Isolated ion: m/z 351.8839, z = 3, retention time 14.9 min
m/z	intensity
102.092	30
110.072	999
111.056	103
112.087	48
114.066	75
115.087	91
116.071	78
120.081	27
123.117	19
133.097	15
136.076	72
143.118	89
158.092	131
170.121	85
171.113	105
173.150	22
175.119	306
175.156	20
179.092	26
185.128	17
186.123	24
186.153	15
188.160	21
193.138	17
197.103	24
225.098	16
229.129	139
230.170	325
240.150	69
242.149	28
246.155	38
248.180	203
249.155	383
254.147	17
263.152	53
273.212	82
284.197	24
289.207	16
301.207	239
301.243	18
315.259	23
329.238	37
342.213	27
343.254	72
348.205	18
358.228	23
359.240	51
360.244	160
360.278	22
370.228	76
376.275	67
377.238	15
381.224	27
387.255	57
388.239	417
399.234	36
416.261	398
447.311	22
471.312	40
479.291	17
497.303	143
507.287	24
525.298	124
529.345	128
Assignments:
y1 +R	175.119
y2 +A	246.155
y3 +L	359.240
y4 +G	416.261
y5 +L	529.345
b1 +[+229.1629]-A	301.207
b2 +S	388.239
b3 +H	525.298
b3^2	263.152
b5^2 +LG	348.205
y1-17	158.092
y2-17	229.129
y3-17	342.213
y4-17	399.234
b2-18	370.228
b3-18	507.287
b3-18^2	254.147
a1	273.212
a2	360.244
a3	497.303
internal-LG-28	143.118
internal-LG	171.113
internal-LA	185.128
internal-SH-28	197.103
internal-SH	225.098
internal-GLA	242.149
internal-LGL	284.197
H immonium	110.072
R-17 immonium	112.087
tag ion	230.170
Suggested sequence: [+229.1629]-ASHLGLAR
Probability: 0.99
Modified residues: a TMT 6/10/11-plex tag on the N-terminus; Formula: C43[13C]4H81N14[15N]O12; Calculated monoisotopic mass: 1052.6294 Da; Mass error: +0.5 ppm; Protein: Complement C3 (C3, P01024); Protein's organism: Homo sapiens; Observed mass: 1052.630 Da; Residues whose order the peaks leave open: none

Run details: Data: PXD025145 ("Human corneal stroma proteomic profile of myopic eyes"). The sample was taken from Homo sapiens. Conditions of this sample: run type: fraction series; material: corneal stroma tissue (surgical lenticule); clinical group: myopia; tmt channels: low myopia (3 pools) and high myopia (3 pools); fraction: fraction 14. The protease used was trypsin. Precursors were fragmented using HCD; instrument: Q Exactive.